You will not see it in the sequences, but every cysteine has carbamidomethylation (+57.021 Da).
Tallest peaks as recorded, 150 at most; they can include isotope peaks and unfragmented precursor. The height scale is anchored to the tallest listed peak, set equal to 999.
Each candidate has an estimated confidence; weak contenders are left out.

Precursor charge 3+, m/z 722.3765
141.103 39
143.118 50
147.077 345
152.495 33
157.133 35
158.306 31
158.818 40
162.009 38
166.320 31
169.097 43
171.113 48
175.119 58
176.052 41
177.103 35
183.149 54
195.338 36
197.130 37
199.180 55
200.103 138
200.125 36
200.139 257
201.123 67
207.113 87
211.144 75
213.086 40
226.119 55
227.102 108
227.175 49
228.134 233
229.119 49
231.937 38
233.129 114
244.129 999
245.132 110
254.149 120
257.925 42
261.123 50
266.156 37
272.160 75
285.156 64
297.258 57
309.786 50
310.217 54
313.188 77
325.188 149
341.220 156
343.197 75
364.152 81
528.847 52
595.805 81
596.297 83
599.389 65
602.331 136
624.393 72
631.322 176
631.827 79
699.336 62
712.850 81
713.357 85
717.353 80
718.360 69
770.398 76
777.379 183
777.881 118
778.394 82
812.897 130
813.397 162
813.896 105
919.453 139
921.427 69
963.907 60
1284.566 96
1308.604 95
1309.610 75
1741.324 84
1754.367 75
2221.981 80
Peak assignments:
- y1 +Q, 147.077
- y2 +P, 244.129
- b2 +NL, 228.134
- b3 +L, 341.220
- b5 +NF, 602.331
- b11²⁺, 595.805
- b12²⁺ +A, 631.322
- b13²⁺ +Y, 712.850
- b14²⁺ +E, 777.379
- b15²⁺ +A, 812.897
- y2-H2O, 226.119
- y2-NH3, 227.102
- b7-H2O, 778.394
- a2, 200.139
- AP-CO internal, 141.103
- IG-CO internal, 143.118
- AP internal, 169.097
- IG internal, 171.113
- LL-CO internal, 199.180
- SI internal, 201.123
- LL internal, 227.175
- AYE internal, 364.152
- y2 M+1, 245.132
- b12²⁺ M+1, 631.827
- b13²⁺ M+1, 713.357
- b14²⁺ M+1, 777.881
- b15²⁺ M+1, 813.397
- b15²⁺ M+2, 813.896
Top candidate: NLLNFGHSIGHAYEAILAPQ
Reliability: very strong
PTMs: none
Formula: C99H149N27O28
Calculated monoisotopic mass: 2164.1065 Da
Share of listed intensity explained: 56%
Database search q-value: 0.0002
Protein: Pentafunctional AROM polypeptide (MMYC01_210504, A0A175VQK6)
Residues: 265-284
Cleavage: one end was not made by the enzyme
Order taken from the database: N1-L2, N4-F5, G6-H11, I16-A18

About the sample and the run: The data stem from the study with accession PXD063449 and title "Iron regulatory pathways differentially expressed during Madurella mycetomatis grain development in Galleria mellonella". The analysed material came from Madurella mycetomatis. Recorded for this sample: strain: MM55; material: mycelia; treatment: iron limitation; time: 7 days; medium: iron-deplete yeast nitrogen base with glucose and glutamine, pH 6.5; extract: SDS lysate, FASP tryptic digest. Proteolytic enzyme: trypsin. The measurements used Q Exactive as the mass spectrometer and HCD for fragmentation.